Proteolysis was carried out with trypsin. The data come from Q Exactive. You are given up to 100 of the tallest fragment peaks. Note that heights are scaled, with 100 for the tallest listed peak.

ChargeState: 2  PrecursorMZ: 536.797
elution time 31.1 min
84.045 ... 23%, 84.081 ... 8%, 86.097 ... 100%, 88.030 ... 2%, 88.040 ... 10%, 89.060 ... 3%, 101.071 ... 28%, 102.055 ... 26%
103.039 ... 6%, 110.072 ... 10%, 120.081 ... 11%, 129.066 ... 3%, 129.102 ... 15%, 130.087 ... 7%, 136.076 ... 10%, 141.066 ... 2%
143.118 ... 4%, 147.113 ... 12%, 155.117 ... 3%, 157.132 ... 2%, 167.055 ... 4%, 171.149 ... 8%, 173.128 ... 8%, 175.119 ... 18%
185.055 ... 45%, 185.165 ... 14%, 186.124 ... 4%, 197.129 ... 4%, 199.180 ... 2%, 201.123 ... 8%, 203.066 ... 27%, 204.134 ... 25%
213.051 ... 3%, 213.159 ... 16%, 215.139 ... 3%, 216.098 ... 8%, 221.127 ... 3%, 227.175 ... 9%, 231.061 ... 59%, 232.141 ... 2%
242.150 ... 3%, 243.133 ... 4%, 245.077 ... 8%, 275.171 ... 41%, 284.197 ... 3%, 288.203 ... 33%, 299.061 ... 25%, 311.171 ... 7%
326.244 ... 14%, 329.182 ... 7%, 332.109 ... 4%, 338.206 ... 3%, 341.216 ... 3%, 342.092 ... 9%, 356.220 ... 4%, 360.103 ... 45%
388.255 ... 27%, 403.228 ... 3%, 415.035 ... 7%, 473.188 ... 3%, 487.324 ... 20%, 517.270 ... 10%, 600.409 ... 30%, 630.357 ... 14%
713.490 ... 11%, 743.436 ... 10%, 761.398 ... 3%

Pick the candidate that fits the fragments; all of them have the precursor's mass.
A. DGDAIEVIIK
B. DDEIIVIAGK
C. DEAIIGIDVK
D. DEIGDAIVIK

B
The counts of b and y ions that match are 1 for A, 10 for B, 2 for C and 2 for D.

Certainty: 99%
Fragment assignments:
m/z 84.045: immonium E-H2O
m/z 84.081: immonium K-NH3
m/z 86.097: immonium L/I
m/z 88.040: a1+
m/z 101.071: int(AG-CO)
m/z 102.055: immonium E
m/z 129.066: int(AG)
m/z 129.102: y1-H2O+
m/z 130.087: y1-NH3+
m/z 147.113: y1+
m/z 185.165: int(IV-CO)
m/z 186.124: y2-H2O+
m/z 199.180: int(II-CO)
m/z 203.066: a2+
m/z 204.134: y2+
m/z 213.051: b2-H2O+
m/z 213.159: int(IV)
m/z 215.139: int(EI-CO)
m/z 227.175: int(II)
m/z 231.061: b2+
m/z 242.150: int(IAG)
m/z 243.133: int(EI)
m/z 245.077: int(DE)
m/z 275.171: y3+
m/z 284.197: int(VIA)
m/z 326.244: int(IIV)
m/z 332.109: a3+
m/z 338.206: int(EII-H2O)
m/z 341.216: int(VIAG)
m/z 342.092: b3-H2O+
m/z 356.220: int(EII)
m/z 360.103: b3+
m/z 388.255: y4+
m/z 473.188: b4+
m/z 487.324: y5+
m/z 600.409: y6+
m/z 713.490: y7+
Another precursor seems to contribute: LSQLLNDIR [z=2] - y1+ 175.119, b2+ 201.123, y2+ 288.203, b3+ 329.182, y3+ 403.228, y4+ 517.270, y5+ 630.357, y6+ 743.436